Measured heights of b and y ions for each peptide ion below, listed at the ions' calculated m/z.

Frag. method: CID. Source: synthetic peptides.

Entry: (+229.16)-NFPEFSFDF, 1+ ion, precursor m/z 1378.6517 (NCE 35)
491.282(16%) = b2
588.334(1%) = b3
717.377(18%) = b4
864.445(18%) = b5
888.377(8%) = y7
951.477(17%) = b6
1035.446(8%) = y8
1098.546(14%) = b7
1213.573(100%) = b8

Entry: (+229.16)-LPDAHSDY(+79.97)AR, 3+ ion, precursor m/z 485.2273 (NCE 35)
343.254(3%) = b1
382.219(10%) = b5 2+
414.655(7%) = y6 2+
425.735(4%) = b6 2+
450.174(100%) = y7 2+
555.334(62%) = b3
556.214(32%) = y9 2+
604.213(5%) = y4
604.763(3%) = b8 2+
626.371(9%) = b4
640.281(2%) = b9 2+
691.245(19%) = y5

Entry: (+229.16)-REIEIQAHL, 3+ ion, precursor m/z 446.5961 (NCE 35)
258.161(1%) = b2 2+
269.161(4%) = y2
379.224(6%) = b4 2+
435.766(2%) = b5 2+
499.795(30%) = b6 2+
535.314(100%) = b7 2+
581.341(2%) = y5
603.843(29%) = b8 2+
1069.620(1%) = b7

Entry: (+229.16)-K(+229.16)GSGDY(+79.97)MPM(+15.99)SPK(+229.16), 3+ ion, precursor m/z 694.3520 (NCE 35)
280.684(1%) = y3 2+
294.218(3%) = b1 2+
322.728(2%) = b2 2+
366.244(5%) = b3 2+
376.276(12%) = y1
394.755(4%) = b4 2+
402.728(18%) = y5 2+
452.269(69%) = b5 2+
468.248(3%) = y6 2+
473.328(41%) = y2
560.361(27%) = y3
573.783(24%) = b6 2+
587.428(2%) = b1
639.304(100%) = b7 2+
644.450(5%) = b2
675.787(1%) = y9 2+
707.396(3%) = y4
747.814(2%) = y11 2+
761.348(16%) = b9 2+
788.503(1%) = b4
804.449(37%) = y5
853.390(1%) = b11 2+
903.530(3%) = b5
935.489(3%) = y6
1146.560(2%) = b6
1178.519(7%) = y7
1277.600(13%) = b7
1350.567(1%) = y9